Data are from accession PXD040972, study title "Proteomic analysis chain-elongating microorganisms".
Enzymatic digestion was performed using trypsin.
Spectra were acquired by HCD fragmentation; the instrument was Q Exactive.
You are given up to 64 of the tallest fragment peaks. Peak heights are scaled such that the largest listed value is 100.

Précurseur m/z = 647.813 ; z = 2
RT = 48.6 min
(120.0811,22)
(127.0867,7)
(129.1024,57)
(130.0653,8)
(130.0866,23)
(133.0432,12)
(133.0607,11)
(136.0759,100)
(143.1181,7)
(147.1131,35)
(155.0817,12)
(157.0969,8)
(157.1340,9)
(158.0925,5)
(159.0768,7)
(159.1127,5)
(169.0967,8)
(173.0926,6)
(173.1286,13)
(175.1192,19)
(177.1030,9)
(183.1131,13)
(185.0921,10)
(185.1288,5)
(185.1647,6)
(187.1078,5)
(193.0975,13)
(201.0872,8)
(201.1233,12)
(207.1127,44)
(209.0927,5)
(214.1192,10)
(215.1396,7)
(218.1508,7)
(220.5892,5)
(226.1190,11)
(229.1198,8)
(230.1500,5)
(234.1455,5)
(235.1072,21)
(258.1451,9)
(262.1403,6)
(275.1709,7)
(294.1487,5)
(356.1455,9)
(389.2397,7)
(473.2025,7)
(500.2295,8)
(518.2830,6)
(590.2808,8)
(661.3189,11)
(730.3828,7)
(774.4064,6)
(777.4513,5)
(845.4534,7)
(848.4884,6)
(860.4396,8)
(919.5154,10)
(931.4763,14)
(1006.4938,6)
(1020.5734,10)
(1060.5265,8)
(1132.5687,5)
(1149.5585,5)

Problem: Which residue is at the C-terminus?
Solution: K, lysine.

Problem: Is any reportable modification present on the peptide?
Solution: No.

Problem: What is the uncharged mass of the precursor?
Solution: 1293.611 Da, obtained as 2 × (m/z − 1.00728).

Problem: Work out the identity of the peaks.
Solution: 147.1131 [y1]; 389.2397 [y3]; 518.2830 [y4]; 860.4396 [y7]; 931.4763 [y8]; 1060.5265 [y9]; 235.1072 [b2]; 129.1024 [y1-H2O]; 130.0866 [y1-NH3]; 258.1451 [y2-H2O]; 207.1127 [a2]; 136.0759 [imm. Y]

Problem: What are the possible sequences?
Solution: YAEANVEELEK, 99%

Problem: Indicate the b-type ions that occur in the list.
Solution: b2.